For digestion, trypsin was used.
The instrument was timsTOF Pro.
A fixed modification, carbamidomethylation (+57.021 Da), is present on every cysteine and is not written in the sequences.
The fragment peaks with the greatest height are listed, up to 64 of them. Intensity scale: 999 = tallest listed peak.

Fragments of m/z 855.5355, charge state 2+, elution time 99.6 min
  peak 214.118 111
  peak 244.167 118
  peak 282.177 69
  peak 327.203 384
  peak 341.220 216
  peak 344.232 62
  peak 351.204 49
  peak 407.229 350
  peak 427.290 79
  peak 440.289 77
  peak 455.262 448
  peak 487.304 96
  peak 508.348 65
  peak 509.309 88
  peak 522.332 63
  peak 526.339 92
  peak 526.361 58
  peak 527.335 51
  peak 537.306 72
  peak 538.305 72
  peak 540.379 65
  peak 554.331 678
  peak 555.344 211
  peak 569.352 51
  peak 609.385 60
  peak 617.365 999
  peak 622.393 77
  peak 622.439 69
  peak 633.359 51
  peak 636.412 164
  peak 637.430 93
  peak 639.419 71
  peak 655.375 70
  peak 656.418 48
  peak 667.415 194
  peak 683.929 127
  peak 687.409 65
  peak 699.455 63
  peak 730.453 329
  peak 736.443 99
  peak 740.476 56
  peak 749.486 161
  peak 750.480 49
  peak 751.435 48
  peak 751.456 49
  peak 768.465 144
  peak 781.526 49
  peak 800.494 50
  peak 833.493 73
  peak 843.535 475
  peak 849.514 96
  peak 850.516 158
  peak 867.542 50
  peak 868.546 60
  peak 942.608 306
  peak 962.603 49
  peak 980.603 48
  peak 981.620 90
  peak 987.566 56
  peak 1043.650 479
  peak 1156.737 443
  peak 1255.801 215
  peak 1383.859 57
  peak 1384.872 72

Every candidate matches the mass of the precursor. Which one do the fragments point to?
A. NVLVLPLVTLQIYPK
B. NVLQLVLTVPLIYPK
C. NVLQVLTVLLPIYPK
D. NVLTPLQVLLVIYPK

NVLQVLTVLLPIYPK, option C. b and y ions matched in the spectrum: 7 for A, 12 for B, 19 for C and 5 for D.

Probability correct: 99%
Fragment matches: 214.118 [b_2] | 244.167 [y_2] | 327.203 [b_3] | 341.220 [VLQ internal] | 407.229 [y_3] | 427.290 [LTVL internal] | 440.289 [VLQV internal] | 455.262 [b_4] | 522.332 [y_9 2+] | 526.339 [a_5] | 537.306 [b_5-NH3] | 554.331 [b_5] | 617.365 [y_5] | 639.419 [a_6] | 667.415 [b_6] | 683.929 [y_12-NH3 2+] | 730.453 [y_6] | 740.476 [y_13-NH3 2+] | 751.435 [b_7-NH3] | 768.465 [b_7] | 843.535 [y_7] | 849.514 [b_8-H2O] | 850.516 [b_8-NH3] | 867.542 [b_8] | 942.608 [y_8] | 962.603 [b_9-H2O] | 980.603 [b_9] | 1043.650 [y_9] | 1156.737 [y_10] | 1255.801 [y_11] | 1383.859 [y_12] | 1384.872 [y_12 13C]